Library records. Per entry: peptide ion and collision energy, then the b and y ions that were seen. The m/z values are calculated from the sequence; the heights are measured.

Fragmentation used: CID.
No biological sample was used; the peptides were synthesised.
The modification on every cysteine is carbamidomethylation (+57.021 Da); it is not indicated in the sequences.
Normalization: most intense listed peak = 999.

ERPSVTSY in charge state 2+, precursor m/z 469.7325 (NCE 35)
182.08 958 y1+
269.11 999 y2+
285.16 31 b5++
286.15 427 b2+
335.68 21 b6++
370.16 926 y3+
379.20 260 b7++
383.20 21 b3+
405.21 31 y7++
569.30 624 b5+
653.31 728 y6+
670.35 822 b6+
757.38 926 b7+

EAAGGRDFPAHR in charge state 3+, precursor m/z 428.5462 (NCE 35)
175.12 40 y1+
201.09 90 b2+
240.64 260 y4++
272.12 30 b3+
312.18 40 y2+
314.17 999 y5++
371.69 20 y6++
383.21 380 y3+
386.17 350 b5+
402.69 30 b8++
449.74 20 y7++
478.25 70 y8++
480.27 270 y4+
506.76 260 y9++
542.27 180 b6+
555.26 20 b11++
577.79 20 y11++
657.30 20 b7+

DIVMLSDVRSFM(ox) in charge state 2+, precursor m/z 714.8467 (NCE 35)
229.12 60 b2+
313.12 120 y2+
328.19 190 b3+
400.15 170 y3+
429.19 20 y7++
459.23 210 b4+
485.74 30 y8++
515.27 30 b9++
551.26 80 y9++
556.25 500 y4+
558.79 60 b10++
572.31 689 b5+
600.79 440 y10++
632.32 450 b11++
655.32 260 y5+
657.33 50 y11++
659.34 280 b6+
770.35 400 y6+
774.37 160 b7+
857.38 999 y7+
873.44 360 b8+
970.47 450 y8+
1029.54 380 b9+
1101.51 280 y9+
1116.57 310 b10+
1200.58 30 y10+
1263.64 450 b11+

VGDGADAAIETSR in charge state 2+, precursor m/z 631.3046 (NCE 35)
262.15 70 y2+
272.12 80 b3+
329.15 30 b4+
363.20 240 y3+
400.18 110 b5+
467.24 20 y9++
492.24 829 y4+
495.75 20 y10++
515.21 200 b6+
553.26 120 y11++
581.77 230 y12++
586.25 180 b7+
605.33 799 y5+
657.28 200 b8+
676.36 889 y6+
747.40 689 y7+
770.37 230 b9+
862.43 999 y8+
899.41 90 b10+
933.46 140 y9+
990.49 190 y10+
1000.46 50 b11+
1087.49 30 b12+
1105.51 80 y11+
1162.53 60 y12+

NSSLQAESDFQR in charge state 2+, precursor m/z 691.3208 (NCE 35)
202.08 60 b2+
289.11 70 b3+
303.18 100 y2+
391.18 20 y6++
402.20 110 b4+
426.70 20 y7++
450.25 190 y3+
490.73 60 y8++
530.26 250 b5+
547.27 50 y9++
565.27 280 y4+
590.78 250 y10++
601.29 180 b6+
634.30 110 y11++
652.30 829 y5+
730.34 260 b7+
781.35 729 y6+
817.37 80 b8+
852.38 999 y7+
932.40 150 b9+
980.44 839 y8+
1079.46 70 b10+
1093.53 250 y9+
1180.56 190 y10+
1207.52 160 b11+

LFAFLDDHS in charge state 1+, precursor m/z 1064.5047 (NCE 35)
332.20 20 b3+
358.14 40 y3+
473.16 90 y4+
479.27 30 b4+
586.25 90 y5+
592.35 30 b5+
707.38 50 b6+
733.32 200 y6+
804.35 250 y7+
822.40 150 b7+
951.42 40 y8+
959.46 999 b8+

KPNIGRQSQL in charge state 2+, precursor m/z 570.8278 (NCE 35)
226.15 157 b2+
260.16 20 y2+
340.20 20 b3+
397.74 39 b7++
441.25 196 b8++
453.28 78 b4+
458.25 20 y8++
505.28 842 b9++
506.78 999 y9++
631.35 39 y5+
666.40 78 b6+
688.37 529 y6+
794.46 39 b7+
801.46 333 y7+
881.50 78 b8+
915.50 431 y8+
1012.55 666 y9+

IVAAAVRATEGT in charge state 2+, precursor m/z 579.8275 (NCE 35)
177.09 40 y2+
213.16 120 b2+
284.20 80 b3+
306.13 120 y3+
317.66 30 y6++
341.22 40 b7++
355.23 110 b4+
367.20 30 y7++
376.74 20 b8++
402.71 50 y8++
407.18 60 y4+
426.27 200 b5+
427.27 120 b9++
438.23 50 y9++
473.75 160 y10++
478.21 160 y5+
491.79 310 b10++
520.30 999 b11++
523.29 240 y11++
525.34 230 b6+
634.32 270 y6+
681.44 160 b7+
733.38 320 y7+
752.48 340 b8+
804.42 230 y8+
853.53 559 b9+
875.46 130 y9+
946.50 450 y10+
982.57 470 b10+
1039.59 120 b11+
1045.56 20 y11+

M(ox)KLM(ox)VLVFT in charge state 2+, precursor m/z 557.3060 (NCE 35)
267.13 390 y2+
276.14 10 b2+
366.20 40 y3+
374.71 30 b6++
389.22 10 b3+
424.24 210 b7++
479.29 50 y4+
483.79 160 y8++
497.78 999 b8++
536.26 40 b4+
578.35 20 y5+
635.33 90 b5+
748.41 190 b6+
838.47 10 y7+
847.48 799 b7+
994.55 50 b8+

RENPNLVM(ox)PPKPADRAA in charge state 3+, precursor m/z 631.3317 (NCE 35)
306.15 125 b5++
317.19 187 y3+
362.69 250 b6++
400.19 187 b3+
412.22 125 b7++
413.23 125 y8++
461.76 937 y9++
485.74 125 b8++
503.26 250 y5+
535.28 375 y10++
600.31 999 y6+
611.29 437 b5+
724.37 562 b6+
728.40 62 y7+
788.40 250 b14++
823.44 624 b7+
825.46 437 y8+
922.51 937 y9+
970.48 624 b8+
1069.55 125 y10+